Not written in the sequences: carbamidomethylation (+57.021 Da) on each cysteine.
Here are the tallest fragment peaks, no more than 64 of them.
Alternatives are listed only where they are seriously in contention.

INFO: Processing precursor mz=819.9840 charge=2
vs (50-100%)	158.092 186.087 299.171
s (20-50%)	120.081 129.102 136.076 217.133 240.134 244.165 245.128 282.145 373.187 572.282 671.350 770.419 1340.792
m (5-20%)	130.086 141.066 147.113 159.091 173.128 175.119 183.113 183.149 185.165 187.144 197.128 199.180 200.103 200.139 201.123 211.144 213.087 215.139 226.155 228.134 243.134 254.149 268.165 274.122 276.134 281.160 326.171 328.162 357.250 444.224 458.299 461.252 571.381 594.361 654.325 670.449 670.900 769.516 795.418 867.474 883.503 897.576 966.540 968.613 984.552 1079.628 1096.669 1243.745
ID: NAIPFQAQVVLTLPK
How sure: secure, 99%
Close rivals: nothing close
Mods: none
Formula: C77H127N19O20
Calculated mass: 1637.9505 Da
Matched intensity: 76%
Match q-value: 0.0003
Fragment matches: y1 at 147.113; y2 at 244.165; y3 at 357.250; y4 at 458.299; y5 at 571.381; y6 at 670.449; y7 at 769.516; y8 at 897.576; y9 at 968.613; y10 at 1096.669; y11 at 1243.745; y12 at 1340.792; y12++ at 670.900; b2 at 186.087; b3 at 299.171; b6 at 671.350; y1-H2O at 129.102; y1-NH3 at 130.086; y2-H2O at 226.155; b3-H2O at 281.160; b3-NH3 at 282.145; b6-NH3 at 654.325; a2 at 158.092; internal-IP-CO at 183.149; internal-LT-CO at 187.144; internal-LT-H2O at 197.128; internal-QA at 200.103; internal-QV-CO at 200.139; internal-IP at 211.144; internal-LT at 215.139; internal-PF-CO at 217.133; internal-QV at 228.134; internal-PF at 245.128; internal-FQ at 276.134; internal-QAQ at 328.162; internal-PFQ at 373.187; internal-PFQA at 444.224; internal-PFQAQ at 572.282; F immonium at 120.081

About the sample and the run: Enzyme used for proteolysis: trypsin. Tandem mass spectra were obtained on Q Exactive by means of HCD fragmentation.